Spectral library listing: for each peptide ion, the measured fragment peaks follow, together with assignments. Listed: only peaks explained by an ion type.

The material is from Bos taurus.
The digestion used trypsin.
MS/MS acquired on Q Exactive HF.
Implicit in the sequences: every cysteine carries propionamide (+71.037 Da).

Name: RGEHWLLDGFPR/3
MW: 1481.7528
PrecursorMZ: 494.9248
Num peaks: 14
110.071 28 H immonium
120.081 75 F immonium
159.092 100 W immonium
175.119 27 y1
272.172 13 y2
333.659 75 b5^2+
343.172 14 b3
390.201 21 b6^2+
476.260 37 y4
480.233 86 b4
591.287 51 y5
666.303 17 b5
704.378 52 y6
817.451 14 y7
Posterior probability: 99%

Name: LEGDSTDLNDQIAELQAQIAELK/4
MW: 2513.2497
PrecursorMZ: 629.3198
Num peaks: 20
215.139 57 a2
243.133 39 b2
260.198 42 y2
314.170 26 internal IAE
358.133 18 internal NDQ
389.239 14 y3
415.180 17 b4
460.273 49 y4
573.359 64 y5
684.391 32 y6-NH3
701.423 41 y6
718.289 52 b7
772.456 100 y7
831.374 14 b8
883.478 24 y8-NH3
900.509 33 y8
1013.588 24 y9
1142.639 17 y10
1171.470 15 b11-NH3
1213.668 18 y11
Posterior probability: 99%

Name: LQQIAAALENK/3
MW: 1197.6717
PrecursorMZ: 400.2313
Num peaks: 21
84.045 7 E-H2O immonium
84.081 18 K-NH3 immonium
86.097 100 L/I immonium
101.071 6 Q immonium
102.055 5 E immonium
115.087 6 internal AA-CO
129.102 33 y1-H2O
130.086 9 y1-NH3
143.081 5 internal AA
147.113 21 y1
157.134 8 internal IA-CO
185.129 6 internal IA
242.150 9 b2
261.155 19 y2
370.209 20 b3
372.188 12 y3-H2O
390.201 6 y3
483.292 16 b4
503.280 19 y4
574.316 14 y5
645.357 15 y6
Posterior probability: 99%

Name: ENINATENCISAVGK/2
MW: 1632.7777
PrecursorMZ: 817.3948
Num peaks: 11
129.103 38 y1-H2O
204.134 98 y2
226.083 34 b2-H2O
228.134 35 internal NI
244.093 100 b2
461.271 74 y5
862.442 47 y8
991.477 39 y9
1092.524 60 y10
1163.561 29 y11
1277.619 50 y12
Posterior probability: 99%

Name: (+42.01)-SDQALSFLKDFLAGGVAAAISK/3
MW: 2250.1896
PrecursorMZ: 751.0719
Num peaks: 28
201.123 19 y4-NH3^2+
214.119 10 internal GGV
227.066 18 b2-H2O
234.145 30 y2
235.107 13 internal SF
244.093 29 internal DQ
244.130 8 internal KD
285.155 8 internal AGGV
347.229 18 y3
355.126 9 b3-H2O
373.135 46 b3
418.267 22 y4
444.172 97 b4
489.302 26 y5
504.282 12 internal FLKD
557.254 29 b5
560.341 53 y6
626.274 16 b6-H2O
644.286 11 b6
659.415 10 y7
674.381 8 y14^2+
716.430 34 y8
844.489 96 y10
904.444 16 b8
957.574 19 y11
1147.562 100 b10
1266.642 8 a11
1294.631 66 b11
Posterior probability: 99%